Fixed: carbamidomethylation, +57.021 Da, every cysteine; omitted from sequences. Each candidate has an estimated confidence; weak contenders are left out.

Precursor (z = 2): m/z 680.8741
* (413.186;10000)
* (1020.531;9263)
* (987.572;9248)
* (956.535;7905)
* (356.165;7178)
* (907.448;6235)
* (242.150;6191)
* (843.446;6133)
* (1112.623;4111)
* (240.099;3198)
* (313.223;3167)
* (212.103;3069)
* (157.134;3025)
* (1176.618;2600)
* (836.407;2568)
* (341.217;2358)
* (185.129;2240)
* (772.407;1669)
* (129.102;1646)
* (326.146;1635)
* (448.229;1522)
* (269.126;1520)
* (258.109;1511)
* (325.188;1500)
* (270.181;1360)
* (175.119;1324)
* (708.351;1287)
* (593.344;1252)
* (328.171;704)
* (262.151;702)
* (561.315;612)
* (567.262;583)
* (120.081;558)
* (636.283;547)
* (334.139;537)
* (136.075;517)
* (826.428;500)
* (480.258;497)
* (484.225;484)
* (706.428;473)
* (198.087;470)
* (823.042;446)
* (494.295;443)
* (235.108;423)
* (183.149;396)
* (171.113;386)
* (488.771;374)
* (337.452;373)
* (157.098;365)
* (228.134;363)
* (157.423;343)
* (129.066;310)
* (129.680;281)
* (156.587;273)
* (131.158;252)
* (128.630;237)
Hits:
  ALGVLAQM[Oxidation]IWSR [99%]
Mods: oxidation on M8 | Chemical formula: C61H101N17O16S | Theoretical neutral mass: 1359.7333 Da | Explained intensity: 55% | Cleavages seen: 10 of 11 | Order not shown by the fragments: A1-L2
Fragment matches:
- 1020.531: y8
- 956.535: y8-CH4SO
- 907.448: y7
- 242.150: b3
- 843.446: y7-CH4SO
- 1112.623: y10-CH4SO
- 313.223: a4
- 157.134: a2
- 1176.618: y10
- 836.407: y6
- 341.217: b4
- 185.129: b2
- 772.407: y6-CH4SO
- 448.229: y3
- 270.181: internal LGV
- 175.119: y1
- 708.351: y5
- 262.151: y2
- 561.315: y4

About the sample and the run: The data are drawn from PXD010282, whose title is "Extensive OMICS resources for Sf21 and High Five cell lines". The study covers Spodoptera frugiperda and Trichoplusia ni. Recorded for this sample: strain: High Five; material: cells; extract: tryptic peptides, high pH reversed-phase prefractionated; method: MaxQuant Andromeda peak list, HCD FTMS. Digestion: trypsin. Peaks come from MaxQuant's processed lists, in which most multiply charged fragments are given as 1+.